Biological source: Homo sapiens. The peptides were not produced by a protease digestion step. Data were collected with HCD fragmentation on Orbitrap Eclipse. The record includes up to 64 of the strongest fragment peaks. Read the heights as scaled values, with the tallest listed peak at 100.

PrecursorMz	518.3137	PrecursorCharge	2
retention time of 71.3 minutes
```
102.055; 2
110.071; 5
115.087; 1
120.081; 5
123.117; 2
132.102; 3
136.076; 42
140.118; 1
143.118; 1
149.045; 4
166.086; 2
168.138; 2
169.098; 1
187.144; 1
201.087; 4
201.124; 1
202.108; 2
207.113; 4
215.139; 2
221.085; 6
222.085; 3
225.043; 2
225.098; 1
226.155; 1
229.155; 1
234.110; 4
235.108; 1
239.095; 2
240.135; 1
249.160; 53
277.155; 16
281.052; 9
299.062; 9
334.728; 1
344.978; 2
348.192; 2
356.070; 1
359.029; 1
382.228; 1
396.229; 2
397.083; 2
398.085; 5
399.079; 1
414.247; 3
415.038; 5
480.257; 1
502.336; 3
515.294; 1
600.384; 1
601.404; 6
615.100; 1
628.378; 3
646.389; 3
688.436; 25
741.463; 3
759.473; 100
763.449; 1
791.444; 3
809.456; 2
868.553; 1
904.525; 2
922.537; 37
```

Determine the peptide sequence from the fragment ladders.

The precursor at m/z 518.3137 with charge 2+ has a neutral mass of 1034.613 Da.

y ladder as read from the C-terminus, with water plus a proton (19.018) as the base:
y1 132.102: +113.084 = L/I
y 502.336: +370.234 = unidentified residues
y 601.404: +99.068 = V
y 688.436: +87.032 = S
y 759.473: +71.037 = A
y 922.537: +163.064 = Y
Subtract the last y ion from the whole peptide (MH+): 113.08 = L/I

From a start of one proton (1.007), the b ions read from the N-terminal end:
b2 277.155: +276.148 = a mass that would fit L/I + Y
b3 348.192: +71.037 = A
b 791.444: +443.252 = unidentified residues
b 904.525: +113.081 = L/I
From the last b ion to the whole peptide (MH+ - H2O): 113.08 = L/I

Given the precursor mass, the b ion at 791.444 and the y ion at 502.336 break bonds that are 257.15 apart: a mass that would fit E + K, or R + T

Combined: LYASV(257.15 Da)LL. These steps give only the mass of each gap. Mass does not tell L from I, so L stands for either.

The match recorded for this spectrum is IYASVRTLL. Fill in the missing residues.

The gap of 257.15 is RT, calculated 257.149.
Whole peptide: calculated 1034.612 Da, measured 1034.613.

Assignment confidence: near certain, 99%
Ions assigned:
759.473 y7
249.160 a2
136.076 imm Y
922.537 y8
688.436 y6
277.155 b2
601.404 y5
207.113 YA-CO internal
132.102 y1
741.463 y7-H2O
414.247 ASVR internal
502.336 y4
791.444 b7
904.525 b8
396.229 b7^2
215.139 TL internal
348.192 b3
235.108 YA internal
763.449 a7
187.144 TL-CO internal